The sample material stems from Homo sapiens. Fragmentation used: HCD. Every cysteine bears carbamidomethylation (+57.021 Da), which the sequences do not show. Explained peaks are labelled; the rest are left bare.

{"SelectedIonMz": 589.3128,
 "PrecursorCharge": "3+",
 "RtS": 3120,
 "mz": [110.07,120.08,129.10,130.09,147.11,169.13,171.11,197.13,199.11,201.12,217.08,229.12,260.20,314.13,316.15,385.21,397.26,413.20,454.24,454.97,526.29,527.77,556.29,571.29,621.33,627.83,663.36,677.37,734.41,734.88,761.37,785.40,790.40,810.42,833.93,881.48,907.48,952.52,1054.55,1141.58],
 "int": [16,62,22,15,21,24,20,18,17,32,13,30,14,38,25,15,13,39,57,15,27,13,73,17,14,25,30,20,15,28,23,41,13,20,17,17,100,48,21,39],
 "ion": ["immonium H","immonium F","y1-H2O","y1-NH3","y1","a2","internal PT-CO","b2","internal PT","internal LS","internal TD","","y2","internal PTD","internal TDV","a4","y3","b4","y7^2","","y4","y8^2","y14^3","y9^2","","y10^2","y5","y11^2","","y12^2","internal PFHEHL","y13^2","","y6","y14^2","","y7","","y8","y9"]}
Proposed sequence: VPTDVLSFPFHEHLK [very high, 99%]
Molecular formula: C84H124N20O22
Calculated mass: 1764.9199 Da
Precursor error: -1.9 ppm
Matched intensity: 86%
Protein match: Endoribonuclease YbeY (YBEY, P58557)
Order taken from the database: none